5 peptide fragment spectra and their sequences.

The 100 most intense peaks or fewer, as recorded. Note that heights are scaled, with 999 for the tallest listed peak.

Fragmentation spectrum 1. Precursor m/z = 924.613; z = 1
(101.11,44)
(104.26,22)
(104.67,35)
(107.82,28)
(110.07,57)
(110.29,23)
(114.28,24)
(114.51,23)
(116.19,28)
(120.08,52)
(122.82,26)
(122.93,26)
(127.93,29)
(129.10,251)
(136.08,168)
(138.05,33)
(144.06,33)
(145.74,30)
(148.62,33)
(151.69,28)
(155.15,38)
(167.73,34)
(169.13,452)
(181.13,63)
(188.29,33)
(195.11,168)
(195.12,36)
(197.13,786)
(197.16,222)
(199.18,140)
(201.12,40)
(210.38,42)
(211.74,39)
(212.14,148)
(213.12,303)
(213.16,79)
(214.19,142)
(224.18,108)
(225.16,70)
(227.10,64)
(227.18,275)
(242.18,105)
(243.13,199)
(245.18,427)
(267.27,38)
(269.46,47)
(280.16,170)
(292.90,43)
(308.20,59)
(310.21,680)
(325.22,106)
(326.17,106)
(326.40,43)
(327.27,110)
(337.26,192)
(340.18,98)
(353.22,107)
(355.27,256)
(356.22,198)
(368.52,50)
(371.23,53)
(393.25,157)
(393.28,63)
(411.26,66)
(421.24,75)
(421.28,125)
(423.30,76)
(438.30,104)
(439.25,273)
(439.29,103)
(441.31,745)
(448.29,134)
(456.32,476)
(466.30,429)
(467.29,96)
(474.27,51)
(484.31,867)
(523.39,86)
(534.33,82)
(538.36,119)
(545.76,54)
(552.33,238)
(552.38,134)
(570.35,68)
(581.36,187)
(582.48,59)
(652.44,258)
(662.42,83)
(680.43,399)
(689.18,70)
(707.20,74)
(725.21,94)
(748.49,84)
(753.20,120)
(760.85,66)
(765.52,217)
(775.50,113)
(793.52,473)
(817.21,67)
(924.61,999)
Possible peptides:
#1 KLLEPVLL [near certain, 99%]
Modifications: none; Matched intensity: 55%; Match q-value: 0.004
Peak assignments:
101.11	a1
214.19	a2
227.18	y2-H2O
242.18	b2
245.18	y2
310.21	internal PVL
326.17	internal EPV
327.27	a3
340.18	internal LEP
355.27	b3
356.22	internal LLE
423.30	y4-H2O
439.25	internal LEPV
441.31	y4
456.32	a4
466.30	b4-H2O
467.29	b4-NH3
484.31	b4
552.33	y5-H2O
570.35	y5
581.36	b5
652.44	a6
662.42	b6-H2O
680.43	b6
765.52	a7
775.50	b7-H2O
793.52	b7
924.61	parent

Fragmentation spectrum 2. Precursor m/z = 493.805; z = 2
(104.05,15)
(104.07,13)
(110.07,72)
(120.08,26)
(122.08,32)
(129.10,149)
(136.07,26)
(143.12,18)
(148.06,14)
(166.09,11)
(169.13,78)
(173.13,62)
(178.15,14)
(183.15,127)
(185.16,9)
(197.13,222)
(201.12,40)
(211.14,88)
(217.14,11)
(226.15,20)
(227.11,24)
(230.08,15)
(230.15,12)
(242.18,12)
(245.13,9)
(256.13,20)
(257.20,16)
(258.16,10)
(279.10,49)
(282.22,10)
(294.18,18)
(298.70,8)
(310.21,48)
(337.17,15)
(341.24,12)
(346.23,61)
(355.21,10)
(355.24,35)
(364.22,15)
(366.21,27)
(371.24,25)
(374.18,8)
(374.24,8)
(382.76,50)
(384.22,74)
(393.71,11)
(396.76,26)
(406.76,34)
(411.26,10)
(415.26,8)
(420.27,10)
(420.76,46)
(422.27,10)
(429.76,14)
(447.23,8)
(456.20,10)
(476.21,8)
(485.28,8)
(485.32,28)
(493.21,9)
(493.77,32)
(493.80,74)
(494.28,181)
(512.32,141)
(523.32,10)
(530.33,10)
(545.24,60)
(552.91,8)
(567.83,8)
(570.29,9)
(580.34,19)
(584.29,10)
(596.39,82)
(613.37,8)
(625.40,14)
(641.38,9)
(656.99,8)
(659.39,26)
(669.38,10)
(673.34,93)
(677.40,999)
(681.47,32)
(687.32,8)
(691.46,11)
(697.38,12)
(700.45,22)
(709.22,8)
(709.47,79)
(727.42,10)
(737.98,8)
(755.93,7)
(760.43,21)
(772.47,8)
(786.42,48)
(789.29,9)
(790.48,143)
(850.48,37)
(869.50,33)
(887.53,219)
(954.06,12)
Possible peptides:
#1 VPIPGTKKF [near certain, 99%]
Modifications: none; Matched intensity: 55%; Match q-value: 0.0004
Peak assignments:
120.08	immonium F
166.09	y1
169.13	a2
183.15	internal PI-CO
197.13	b2
211.14	internal PI
230.15	internal TK
256.13	internal PGT
257.20	internal KK
282.22	a3
294.18	y2
310.21	b3
384.22	internal PGTK
411.26	b8++
415.26	internal GTKK
422.27	y3
493.80	parent++
512.32	internal PGTKK
523.32	y4
580.34	y5
659.39	y6-H2O
677.40	y6
772.47	y7-H2O
790.48	y7
887.53	y8

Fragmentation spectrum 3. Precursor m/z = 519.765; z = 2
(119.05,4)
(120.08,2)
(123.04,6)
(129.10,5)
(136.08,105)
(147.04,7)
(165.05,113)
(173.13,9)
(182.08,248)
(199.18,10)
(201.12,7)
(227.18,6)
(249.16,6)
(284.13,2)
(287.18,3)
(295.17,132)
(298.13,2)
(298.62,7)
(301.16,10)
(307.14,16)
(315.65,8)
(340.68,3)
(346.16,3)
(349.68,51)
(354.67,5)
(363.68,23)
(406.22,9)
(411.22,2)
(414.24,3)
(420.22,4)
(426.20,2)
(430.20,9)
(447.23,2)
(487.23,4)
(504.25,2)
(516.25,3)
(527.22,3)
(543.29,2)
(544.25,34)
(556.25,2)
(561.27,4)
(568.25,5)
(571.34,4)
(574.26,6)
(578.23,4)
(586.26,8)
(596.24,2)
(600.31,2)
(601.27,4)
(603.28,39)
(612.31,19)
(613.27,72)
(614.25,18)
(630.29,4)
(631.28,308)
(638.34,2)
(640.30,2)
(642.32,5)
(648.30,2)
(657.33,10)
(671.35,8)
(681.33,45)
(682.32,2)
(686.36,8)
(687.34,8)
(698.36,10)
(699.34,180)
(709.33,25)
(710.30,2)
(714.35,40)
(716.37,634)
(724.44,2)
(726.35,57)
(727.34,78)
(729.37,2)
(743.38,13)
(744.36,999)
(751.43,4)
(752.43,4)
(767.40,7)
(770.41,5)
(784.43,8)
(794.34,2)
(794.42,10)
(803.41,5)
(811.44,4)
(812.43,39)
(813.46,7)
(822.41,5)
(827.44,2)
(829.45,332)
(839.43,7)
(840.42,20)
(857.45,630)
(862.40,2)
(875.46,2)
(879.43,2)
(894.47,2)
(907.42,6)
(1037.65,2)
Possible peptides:
#1 GSRENSLLY [near certain, 99%]
Modifications: none; Matched intensity: 83%; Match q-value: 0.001
Peak assignments:
136.08	immonium Y
173.13	internal SL-CO
182.08	y1
199.18	internal LL-CO
201.12	internal SL
227.18	internal LL
284.13	b3-NH3
295.17	y2
301.16	b3
307.14	b6-H2O++
363.68	b7-H2O++
420.22	b8-H2O++
430.20	b4
487.23	internal SREN
516.25	a5
527.22	b5-NH3
544.25	b5
603.28	a6
613.27	b6-H2O
614.25	b6-NH3
631.28	b6
716.37	a7
726.35	b7-H2O
727.34	b7-NH3
744.36	b7
829.45	a8
839.43	b8-H2O
840.42	b8-NH3
857.45	b8
894.47	y7

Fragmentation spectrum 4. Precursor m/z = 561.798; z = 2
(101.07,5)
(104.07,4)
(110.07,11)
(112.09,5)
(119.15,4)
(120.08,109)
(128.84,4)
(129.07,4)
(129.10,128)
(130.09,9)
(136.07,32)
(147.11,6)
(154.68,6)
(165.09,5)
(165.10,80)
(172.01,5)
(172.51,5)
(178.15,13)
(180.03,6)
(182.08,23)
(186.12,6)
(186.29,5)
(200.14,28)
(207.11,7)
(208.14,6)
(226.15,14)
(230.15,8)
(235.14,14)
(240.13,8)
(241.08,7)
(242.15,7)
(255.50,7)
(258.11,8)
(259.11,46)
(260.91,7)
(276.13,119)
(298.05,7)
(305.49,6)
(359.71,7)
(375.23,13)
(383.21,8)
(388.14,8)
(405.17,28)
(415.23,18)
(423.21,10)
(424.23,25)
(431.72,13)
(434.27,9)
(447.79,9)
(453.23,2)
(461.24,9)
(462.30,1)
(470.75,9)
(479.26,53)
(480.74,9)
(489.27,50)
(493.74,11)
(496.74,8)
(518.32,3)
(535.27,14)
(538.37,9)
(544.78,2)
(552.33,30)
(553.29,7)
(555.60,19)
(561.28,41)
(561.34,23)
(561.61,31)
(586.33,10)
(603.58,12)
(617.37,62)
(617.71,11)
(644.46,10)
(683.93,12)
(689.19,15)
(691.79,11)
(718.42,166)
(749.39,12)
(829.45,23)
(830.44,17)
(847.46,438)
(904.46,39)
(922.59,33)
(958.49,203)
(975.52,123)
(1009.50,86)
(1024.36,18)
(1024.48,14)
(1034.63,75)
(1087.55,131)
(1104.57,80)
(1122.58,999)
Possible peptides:
#1 FQETKNRSL [near certain, 99%]
Modifications: none; Matched intensity: 66%; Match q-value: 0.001
Peak assignments:
101.07	immonium Q
112.09	immonium R-NH3
120.08	immonium F
230.15	internal TK
258.11	internal QE
259.11	b2-NH3
276.13	b2
359.71	y6++
375.23	y3
388.14	b3-NH3
405.17	b3
415.23	y7-H2O++
424.23	y7++
479.26	y8-H2O++
489.27	y4
553.29	parent-NH3++
617.37	y5
718.42	y6
829.45	y7-H2O
847.46	y7
904.46	b7
958.49	y8-NH3
975.52	y8
1122.58	parent

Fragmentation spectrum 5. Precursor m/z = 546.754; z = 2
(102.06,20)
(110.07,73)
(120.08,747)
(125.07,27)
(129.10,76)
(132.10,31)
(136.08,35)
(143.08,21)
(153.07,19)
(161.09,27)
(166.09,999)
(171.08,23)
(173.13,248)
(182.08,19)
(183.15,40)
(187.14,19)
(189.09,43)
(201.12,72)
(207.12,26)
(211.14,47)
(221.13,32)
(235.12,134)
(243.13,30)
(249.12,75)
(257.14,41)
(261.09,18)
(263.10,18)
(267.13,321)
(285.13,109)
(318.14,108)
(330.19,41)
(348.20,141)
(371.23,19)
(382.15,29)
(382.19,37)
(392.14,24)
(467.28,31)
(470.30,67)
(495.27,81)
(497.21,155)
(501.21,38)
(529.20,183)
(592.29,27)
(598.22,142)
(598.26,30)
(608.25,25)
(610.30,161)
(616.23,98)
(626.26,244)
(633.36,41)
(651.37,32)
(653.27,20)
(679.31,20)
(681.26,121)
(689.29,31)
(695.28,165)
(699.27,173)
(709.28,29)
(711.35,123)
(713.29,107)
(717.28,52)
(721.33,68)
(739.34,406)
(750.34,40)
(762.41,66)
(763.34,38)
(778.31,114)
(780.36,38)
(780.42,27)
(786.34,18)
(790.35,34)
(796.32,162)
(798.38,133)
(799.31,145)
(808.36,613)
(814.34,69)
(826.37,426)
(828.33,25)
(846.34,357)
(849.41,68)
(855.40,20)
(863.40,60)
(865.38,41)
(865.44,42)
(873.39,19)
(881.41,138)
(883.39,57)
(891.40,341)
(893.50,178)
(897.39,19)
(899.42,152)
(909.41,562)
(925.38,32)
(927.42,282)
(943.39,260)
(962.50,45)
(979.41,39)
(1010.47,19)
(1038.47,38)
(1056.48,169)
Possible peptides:
#1 LPHFDESTF [near certain, 99%]
Modifications: none; Matched intensity: 60%; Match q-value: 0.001
Peak assignments:
102.06	immonium E
110.07	immonium H
120.08	immonium F
161.09	internal ST-CO
166.09	y1
171.08	internal ST-H2O
183.15	a2
189.09	internal ST
207.12	internal PH-CO
211.14	b2
235.12	internal PH
249.12	y2-H2O
257.14	internal HF-CO
263.10	internal FD
267.13	y2
285.13	internal HF
330.19	b3-H2O
348.20	b3
382.19	internal PHF
392.14	internal FDE
467.28	a4
495.27	b4
497.21	internal PHFD
529.20	internal HFDE
592.29	b5-H2O
610.30	b5
626.26	internal PHFDE
711.35	a6
713.29	internal PHFDES
721.33	b6-H2O
739.34	b6
798.38	a7
808.36	b7-H2O
826.37	b7
899.42	a8
909.41	b8-H2O
927.42	b8
979.41	y8

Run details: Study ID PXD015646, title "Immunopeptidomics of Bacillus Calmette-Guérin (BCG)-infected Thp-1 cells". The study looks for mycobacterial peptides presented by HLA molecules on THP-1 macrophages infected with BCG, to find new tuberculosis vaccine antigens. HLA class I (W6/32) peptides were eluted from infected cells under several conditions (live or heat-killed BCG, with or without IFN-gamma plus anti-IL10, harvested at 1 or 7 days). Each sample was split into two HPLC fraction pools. Digestion: none; peptides measured without protease treatment. The measurements were made on Orbitrap Fusion Lumos.